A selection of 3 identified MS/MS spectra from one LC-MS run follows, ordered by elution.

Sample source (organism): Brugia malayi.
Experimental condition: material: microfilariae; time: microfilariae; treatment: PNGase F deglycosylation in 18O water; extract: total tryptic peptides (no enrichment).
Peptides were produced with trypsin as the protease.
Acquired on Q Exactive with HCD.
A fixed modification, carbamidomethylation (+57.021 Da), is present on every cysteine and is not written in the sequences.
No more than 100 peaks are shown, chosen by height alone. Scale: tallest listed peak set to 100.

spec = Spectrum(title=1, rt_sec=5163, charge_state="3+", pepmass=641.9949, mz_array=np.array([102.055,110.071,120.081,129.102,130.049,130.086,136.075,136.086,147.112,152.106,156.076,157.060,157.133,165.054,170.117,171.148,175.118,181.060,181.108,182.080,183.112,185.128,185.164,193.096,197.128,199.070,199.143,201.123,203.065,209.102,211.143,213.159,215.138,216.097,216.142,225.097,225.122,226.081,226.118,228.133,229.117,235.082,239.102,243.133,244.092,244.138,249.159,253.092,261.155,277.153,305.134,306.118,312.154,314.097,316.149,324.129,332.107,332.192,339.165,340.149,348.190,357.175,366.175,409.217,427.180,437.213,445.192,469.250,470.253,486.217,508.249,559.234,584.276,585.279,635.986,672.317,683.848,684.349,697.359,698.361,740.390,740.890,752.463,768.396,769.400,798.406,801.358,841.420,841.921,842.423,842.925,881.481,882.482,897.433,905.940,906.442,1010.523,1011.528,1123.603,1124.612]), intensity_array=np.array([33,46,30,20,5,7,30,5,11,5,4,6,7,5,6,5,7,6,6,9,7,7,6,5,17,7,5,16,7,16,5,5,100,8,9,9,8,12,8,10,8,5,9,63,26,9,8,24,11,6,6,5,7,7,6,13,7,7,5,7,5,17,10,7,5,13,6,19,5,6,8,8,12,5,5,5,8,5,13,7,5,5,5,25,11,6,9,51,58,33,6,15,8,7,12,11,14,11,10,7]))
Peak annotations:
m/z 102.055: immonium E
m/z 110.071: immonium H
m/z 129.102: y1-H2O
m/z 130.086: y1-NH3
m/z 147.112: y1
m/z 157.133: int IA-CO
m/z 181.108: int HA-CO
m/z 185.128: int IA
m/z 201.123: int DI-CO
m/z 203.065: int SD
m/z 209.102: int HA
m/z 215.138: a2
m/z 216.097: int NE-CO
m/z 216.142: a2 isotope
m/z 225.097: int DH-CO
m/z 225.122: b2-H2O
m/z 226.081: int NE-H2O
m/z 228.133: int IN
m/z 229.117: int DI
m/z 243.133: b2
m/z 244.092: int NE
m/z 244.138: b2 isotope
m/z 253.092: int DH
m/z 261.155: y2
m/z 312.154: b3-H2O
m/z 314.097: int ESD-H2O
m/z 316.149: int SDI
m/z 324.129: int DHA
m/z 332.107: int ESD
m/z 332.192: y3
m/z 339.165: int INE-H2O
m/z 357.175: int INE
m/z 366.175: int LDH
m/z 427.180: b4-H2O
m/z 437.213: int ALDH
m/z 445.192: b4
m/z 469.250: y4
m/z 470.253: y4 isotope
m/z 486.217: int NELE
m/z 584.276: y5
m/z 585.279: y5 isotope
m/z 635.986: precursor-H2O^3
m/z 672.317: b6
m/z 683.848: y12^2
m/z 684.349: y12^2 isotope
m/z 697.359: y6
m/z 698.361: y6 isotope
m/z 740.390: y13^2
m/z 740.890: y13^2 isotope
m/z 768.396: y7
m/z 769.400: y7 isotope
m/z 801.358: b7
m/z 841.420: y15^2
m/z 841.921: y15^2 isotope
m/z 842.423: y15^2 2nd isotope
m/z 842.925: y15^2 3rd isotope
m/z 881.481: y8
m/z 882.482: y8 isotope
m/z 905.940: y16^2
m/z 906.442: y16^2 isotope
m/z 1010.523: y9
m/z 1011.528: y9 isotope
m/z 1123.603: y10
m/z 1124.612: y10 isotope
Putative peptide: LESDINELEIALDHANK
Posterior probability: 99%
Elemental formula: C82H134N22O31; Explained intensity: 77%; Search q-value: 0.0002; Order taken from the database: S3-D4

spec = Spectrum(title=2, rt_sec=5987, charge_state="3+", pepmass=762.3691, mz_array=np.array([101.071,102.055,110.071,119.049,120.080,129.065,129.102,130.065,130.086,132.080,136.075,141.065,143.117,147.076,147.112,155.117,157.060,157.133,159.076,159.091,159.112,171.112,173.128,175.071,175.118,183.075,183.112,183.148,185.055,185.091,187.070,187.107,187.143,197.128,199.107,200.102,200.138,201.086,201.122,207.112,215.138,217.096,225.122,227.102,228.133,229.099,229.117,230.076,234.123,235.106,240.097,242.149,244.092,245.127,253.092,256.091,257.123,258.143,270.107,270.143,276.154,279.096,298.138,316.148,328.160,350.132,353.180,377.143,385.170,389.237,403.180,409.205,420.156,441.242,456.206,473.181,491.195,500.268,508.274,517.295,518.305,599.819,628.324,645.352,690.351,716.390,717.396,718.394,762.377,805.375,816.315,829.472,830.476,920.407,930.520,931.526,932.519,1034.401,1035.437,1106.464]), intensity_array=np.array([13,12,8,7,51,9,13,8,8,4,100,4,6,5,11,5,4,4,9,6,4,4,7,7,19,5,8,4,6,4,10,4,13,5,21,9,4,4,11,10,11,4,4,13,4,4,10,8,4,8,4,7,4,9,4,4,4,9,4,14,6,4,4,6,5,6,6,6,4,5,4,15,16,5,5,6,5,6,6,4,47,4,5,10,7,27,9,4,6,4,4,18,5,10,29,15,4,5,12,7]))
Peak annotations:
m/z 101.071: immonium Q
m/z 102.055: immonium E
m/z 120.080: immonium F
m/z 129.102: y1-H2O
m/z 130.086: y1-NH3
m/z 136.075: immonium Y
m/z 147.076: a2
m/z 147.112: y1
m/z 157.060: b2-H2O
m/z 175.071: b2
m/z 258.143: y2-H2O
m/z 270.143: b3-H2O
m/z 276.154: y2
m/z 298.138: int SID-H2O
m/z 316.148: int SID
m/z 328.160: int AQQ
m/z 350.132: int DAY
m/z 377.143: int DNF
m/z 385.170: b4-H2O
m/z 389.237: y3
m/z 403.180: b4
m/z 441.242: int LAQQ
m/z 456.206: b5-H2O
m/z 500.268: y4-NH3
m/z 517.295: y4
m/z 628.324: y5-NH3
m/z 645.352: y5
m/z 716.390: y6
m/z 717.396: y6 isotope
m/z 718.394: y6 2nd isotope
m/z 829.472: y7
m/z 830.476: y7 isotope
m/z 930.520: y8
m/z 931.526: y8 isotope
Putative peptide: SSIDAYDNFDNITLAQQLEK
Posterior probability: 99%
Elemental formula: C99H153N25O37; Explained intensity: 47%; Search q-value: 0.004; Organism: Brugia malayi; Order taken from the database: I3-D4, A5-I12

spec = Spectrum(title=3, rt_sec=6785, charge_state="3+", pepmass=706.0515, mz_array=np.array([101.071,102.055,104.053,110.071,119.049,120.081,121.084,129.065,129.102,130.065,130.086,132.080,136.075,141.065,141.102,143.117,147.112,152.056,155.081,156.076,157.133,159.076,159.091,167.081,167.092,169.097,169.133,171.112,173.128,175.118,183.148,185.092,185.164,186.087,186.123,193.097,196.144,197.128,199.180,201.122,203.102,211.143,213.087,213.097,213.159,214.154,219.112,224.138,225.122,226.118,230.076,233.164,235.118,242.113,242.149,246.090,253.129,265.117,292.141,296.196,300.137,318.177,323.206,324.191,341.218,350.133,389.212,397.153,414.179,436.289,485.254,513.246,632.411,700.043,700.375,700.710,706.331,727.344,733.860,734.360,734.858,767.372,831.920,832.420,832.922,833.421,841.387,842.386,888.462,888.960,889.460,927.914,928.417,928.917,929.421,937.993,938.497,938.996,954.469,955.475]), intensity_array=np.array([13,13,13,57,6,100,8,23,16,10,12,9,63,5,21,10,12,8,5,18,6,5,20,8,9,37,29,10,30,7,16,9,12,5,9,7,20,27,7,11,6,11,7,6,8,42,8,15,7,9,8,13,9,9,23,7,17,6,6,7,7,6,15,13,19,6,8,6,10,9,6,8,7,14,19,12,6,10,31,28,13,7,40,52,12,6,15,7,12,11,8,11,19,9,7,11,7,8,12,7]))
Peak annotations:
m/z 101.071: a1
m/z 104.053: immonium M
m/z 110.071: immonium H
m/z 129.102: y1-H2O
m/z 130.086: y1-NH3
m/z 147.112: y1
m/z 214.154: a2
m/z 224.138: b2-H2O
m/z 225.122: b2-NH3
m/z 242.149: b2
m/z 300.137: int PAM
m/z 318.177: y3
m/z 323.206: b3-H2O
m/z 324.191: b3-NH3
m/z 341.218: b3
m/z 389.212: y4
m/z 414.179: int PAMN
m/z 436.289: b4-H2O
m/z 513.246: int PAMNV
m/z 632.411: b6-H2O
m/z 700.043: precursor-H2O^3
m/z 700.375: precursor-H2O^3 isotope
m/z 700.710: precursor-H2O^3 2nd isotope
m/z 727.344: y8
m/z 733.860: y15^2
m/z 734.360: y15^2 isotope
m/z 734.858: y15^2 2nd isotope
m/z 831.920: y17^2
m/z 832.420: y17^2 isotope
m/z 832.922: y17^2 2nd isotope
m/z 833.421: y17^2 3rd isotope
m/z 841.387: y9
m/z 842.386: y9 isotope
m/z 888.462: y18^2
m/z 888.960: y18^2 isotope
m/z 889.460: y18^2 2nd isotope
m/z 937.993: y19^2
m/z 938.497: y19^2 isotope
m/z 938.996: y19^2 2nd isotope
m/z 954.469: y10
m/z 955.475: y10 isotope
Putative peptide: QIVLPVPAMNVINGGSHAGNK
Posterior probability: 99%
Elemental formula: C92H154N28O27S; Explained intensity: 45%; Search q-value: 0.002; Order taken from the database: Q1-I2, P5-V6, P7-V11, G14-H17, G19-N20